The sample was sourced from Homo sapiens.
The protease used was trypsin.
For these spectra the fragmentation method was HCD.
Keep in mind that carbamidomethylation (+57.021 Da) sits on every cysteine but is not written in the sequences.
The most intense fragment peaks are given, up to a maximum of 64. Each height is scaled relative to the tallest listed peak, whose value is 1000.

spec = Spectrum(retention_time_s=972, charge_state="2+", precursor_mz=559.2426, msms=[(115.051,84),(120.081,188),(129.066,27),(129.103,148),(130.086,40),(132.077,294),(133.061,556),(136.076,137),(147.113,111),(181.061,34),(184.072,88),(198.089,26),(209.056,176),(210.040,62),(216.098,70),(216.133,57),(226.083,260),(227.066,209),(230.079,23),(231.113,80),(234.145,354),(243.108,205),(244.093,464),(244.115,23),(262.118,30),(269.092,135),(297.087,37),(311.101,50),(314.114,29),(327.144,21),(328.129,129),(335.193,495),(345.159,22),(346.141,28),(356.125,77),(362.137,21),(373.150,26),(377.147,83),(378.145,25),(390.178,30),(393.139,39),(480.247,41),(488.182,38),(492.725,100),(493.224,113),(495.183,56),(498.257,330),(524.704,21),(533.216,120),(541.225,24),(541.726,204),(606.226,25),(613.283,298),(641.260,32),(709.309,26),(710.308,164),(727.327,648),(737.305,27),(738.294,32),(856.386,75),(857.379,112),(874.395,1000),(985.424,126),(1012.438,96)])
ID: N(deam)QFNDYTSK
Reliability: 0.80
Other possibilities: NQ(deam)FNDYTSK (prob. 0.20)
The peaks do not settle the modification site.
Source protein: Cholinesterase (BCHE, P06276)
Residues: 587-595
Taxon: Homo sapiens
Matched peaks (top candidate):
- 120.08: imm(F)
- 129.10: y1-18
- 130.09: y1-17
- 136.08: imm(Y)
- 147.11: y1
- 216.10: a2
- 216.13: y2-18
- 226.08: b2-18
- 227.07: b2-17
- 230.08: internal-ND
- 234.15: y2
- 244.09: b2
- 262.12: internal-FN
- 335.19: y3
- 373.15: b3-18
- 377.15: internal-FND
- 390.18: internal-QFN
- 393.14: internal-NDY
- 480.25: y4-18
- 488.18: b4-17
- 492.73: y8-18^2+
- 493.22: y8-18^2+ M+1
- 498.26: y4
- 613.28: y5
- 709.31: y6-18
- 727.33: y6
- 856.39: y7-18
- 874.40: y7
- 985.42: y8-17